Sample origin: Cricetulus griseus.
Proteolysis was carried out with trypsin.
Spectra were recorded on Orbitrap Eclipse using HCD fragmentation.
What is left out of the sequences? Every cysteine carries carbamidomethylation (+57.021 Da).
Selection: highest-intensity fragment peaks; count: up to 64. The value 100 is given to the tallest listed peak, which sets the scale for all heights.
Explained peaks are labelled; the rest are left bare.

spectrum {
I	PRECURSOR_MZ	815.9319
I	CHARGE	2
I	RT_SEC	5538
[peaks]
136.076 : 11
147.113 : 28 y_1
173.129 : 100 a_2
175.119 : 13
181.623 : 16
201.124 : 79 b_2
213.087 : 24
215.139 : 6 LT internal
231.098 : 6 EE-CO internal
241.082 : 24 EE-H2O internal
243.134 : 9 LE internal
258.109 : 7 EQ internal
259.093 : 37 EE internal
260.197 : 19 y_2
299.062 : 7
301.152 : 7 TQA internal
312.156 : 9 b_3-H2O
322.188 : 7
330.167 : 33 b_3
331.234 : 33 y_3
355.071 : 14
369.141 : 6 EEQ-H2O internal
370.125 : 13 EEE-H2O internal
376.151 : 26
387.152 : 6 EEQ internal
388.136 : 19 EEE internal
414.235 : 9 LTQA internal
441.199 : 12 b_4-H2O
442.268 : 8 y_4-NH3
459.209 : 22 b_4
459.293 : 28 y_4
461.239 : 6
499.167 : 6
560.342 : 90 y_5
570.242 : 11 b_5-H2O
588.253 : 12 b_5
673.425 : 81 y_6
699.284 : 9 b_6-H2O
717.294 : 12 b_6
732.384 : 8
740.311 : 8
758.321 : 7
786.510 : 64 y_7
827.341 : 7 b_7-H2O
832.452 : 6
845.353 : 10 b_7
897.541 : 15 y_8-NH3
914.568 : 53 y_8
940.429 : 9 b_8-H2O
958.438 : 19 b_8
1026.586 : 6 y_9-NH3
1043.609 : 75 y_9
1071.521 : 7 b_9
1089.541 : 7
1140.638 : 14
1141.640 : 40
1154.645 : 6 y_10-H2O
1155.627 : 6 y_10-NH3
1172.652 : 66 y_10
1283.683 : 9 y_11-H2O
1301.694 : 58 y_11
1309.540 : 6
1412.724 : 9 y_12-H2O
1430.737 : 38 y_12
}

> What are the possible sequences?
* SLEEEEQLLTQALK, probability 99%

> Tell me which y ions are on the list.
y1, y2, y3, y4, y5, y6, y7, y8, y9, y10, y11 and y12.

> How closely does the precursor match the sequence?
Referenced to the computed m/z of 815.9303, the error is +1.9 ppm.

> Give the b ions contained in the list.
b2, b3, b4, b5, b6, b7, b8 and b9.

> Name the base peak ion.
mz=173.129; ion=a_2; description=the first 2 residues (SL), charge 1+, minus CO